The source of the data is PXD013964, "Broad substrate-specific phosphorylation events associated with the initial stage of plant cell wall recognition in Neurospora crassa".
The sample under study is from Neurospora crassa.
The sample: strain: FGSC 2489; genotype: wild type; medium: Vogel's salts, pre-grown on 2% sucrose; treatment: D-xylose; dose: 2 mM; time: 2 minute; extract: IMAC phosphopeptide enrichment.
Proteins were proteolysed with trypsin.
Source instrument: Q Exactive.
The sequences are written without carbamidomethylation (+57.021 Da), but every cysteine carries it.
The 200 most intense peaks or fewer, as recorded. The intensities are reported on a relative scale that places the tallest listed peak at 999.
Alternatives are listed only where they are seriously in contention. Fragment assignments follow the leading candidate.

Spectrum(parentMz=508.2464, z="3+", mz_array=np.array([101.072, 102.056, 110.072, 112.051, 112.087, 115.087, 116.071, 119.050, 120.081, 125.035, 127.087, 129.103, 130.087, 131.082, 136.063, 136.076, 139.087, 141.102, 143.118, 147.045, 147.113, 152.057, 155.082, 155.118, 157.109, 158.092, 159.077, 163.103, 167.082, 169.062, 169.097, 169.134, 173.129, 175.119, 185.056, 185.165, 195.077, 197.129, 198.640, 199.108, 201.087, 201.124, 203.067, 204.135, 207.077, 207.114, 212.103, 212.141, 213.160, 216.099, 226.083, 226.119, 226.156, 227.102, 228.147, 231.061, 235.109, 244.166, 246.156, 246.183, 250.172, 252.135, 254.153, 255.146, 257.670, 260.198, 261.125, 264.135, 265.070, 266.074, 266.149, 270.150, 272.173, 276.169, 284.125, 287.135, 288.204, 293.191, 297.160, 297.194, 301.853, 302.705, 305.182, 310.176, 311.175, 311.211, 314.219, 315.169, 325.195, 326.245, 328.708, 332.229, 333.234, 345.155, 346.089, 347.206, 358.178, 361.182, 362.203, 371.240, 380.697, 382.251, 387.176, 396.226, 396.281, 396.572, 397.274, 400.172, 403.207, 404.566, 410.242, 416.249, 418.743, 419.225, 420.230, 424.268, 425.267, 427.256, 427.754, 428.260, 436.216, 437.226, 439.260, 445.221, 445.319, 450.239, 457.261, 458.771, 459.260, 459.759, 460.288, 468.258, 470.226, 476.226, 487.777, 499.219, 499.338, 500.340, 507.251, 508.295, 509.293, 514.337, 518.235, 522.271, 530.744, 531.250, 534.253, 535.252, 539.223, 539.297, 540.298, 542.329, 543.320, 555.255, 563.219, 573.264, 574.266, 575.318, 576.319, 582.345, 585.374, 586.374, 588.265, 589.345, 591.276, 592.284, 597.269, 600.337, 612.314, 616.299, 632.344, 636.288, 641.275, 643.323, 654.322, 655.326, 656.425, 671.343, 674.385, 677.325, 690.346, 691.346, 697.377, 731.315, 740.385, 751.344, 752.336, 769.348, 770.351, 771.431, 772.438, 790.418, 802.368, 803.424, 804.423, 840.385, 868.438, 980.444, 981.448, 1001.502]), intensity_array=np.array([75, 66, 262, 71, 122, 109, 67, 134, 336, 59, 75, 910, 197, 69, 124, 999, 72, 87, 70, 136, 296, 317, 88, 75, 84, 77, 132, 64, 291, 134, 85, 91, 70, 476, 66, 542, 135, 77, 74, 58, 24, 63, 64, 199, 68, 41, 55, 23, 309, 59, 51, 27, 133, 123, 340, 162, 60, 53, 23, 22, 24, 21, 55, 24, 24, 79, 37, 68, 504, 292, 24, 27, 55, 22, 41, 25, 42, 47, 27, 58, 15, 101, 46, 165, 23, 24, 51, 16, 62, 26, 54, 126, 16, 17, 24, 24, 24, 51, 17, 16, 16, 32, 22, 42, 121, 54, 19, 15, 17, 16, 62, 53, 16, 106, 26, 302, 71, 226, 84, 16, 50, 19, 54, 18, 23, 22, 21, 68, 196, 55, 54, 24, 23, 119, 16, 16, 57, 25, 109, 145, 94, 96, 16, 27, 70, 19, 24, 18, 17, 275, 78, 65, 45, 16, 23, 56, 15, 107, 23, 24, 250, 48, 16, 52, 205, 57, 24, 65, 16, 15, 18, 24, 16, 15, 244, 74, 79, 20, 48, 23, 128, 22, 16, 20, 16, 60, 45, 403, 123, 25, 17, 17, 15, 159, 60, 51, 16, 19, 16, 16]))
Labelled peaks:
147.11 y1 +K
204.14 y2 +G
332.23 y3 +K
445.32 y4 +I
612.31 y5 +S(ph)
228.15 b2 +RA
325.20 b3 +P
163.10 b3(2+)
424.27 b4 +V
539.30 b5 +D
270.15 b5(2+)
654.32 b6 +D
769.35 b7 +D
840.39 b8 +A
129.10 y1-H2O
130.09 y1-NH3
314.22 y3-H2O
514.34 y5-H3PO4
257.67 y5-H3PO4(2+)
585.37 y6-H3PO4
293.19 y6-H3PO4(2+)
328.71 y7-H3PO4(2+)
771.43 y8-H3PO4
1001.50 y10-H3PO4
522.27 b5-NH3
751.34 b7-H2O
980.44 b10-H3PO4
346.09 internal DDD
112.09 imm R-NH3
333.23 y3 M+1
425.27 b4 M+1
540.30 b5 M+1
586.37 y6-H3PO4 M+1
655.33 b6 M+1
770.35 b7 M+1
772.44 y8-H3PO4 M+1
981.45 b10-H3PO4 M+1
Interpretation: RAPVDDDAAS(ph)IKGK, 99%
Modifications: phosphorylation on S10
Matched intensity: 27%
Organism: Neurospora crassa
Residues the ladder does not order: R1-A2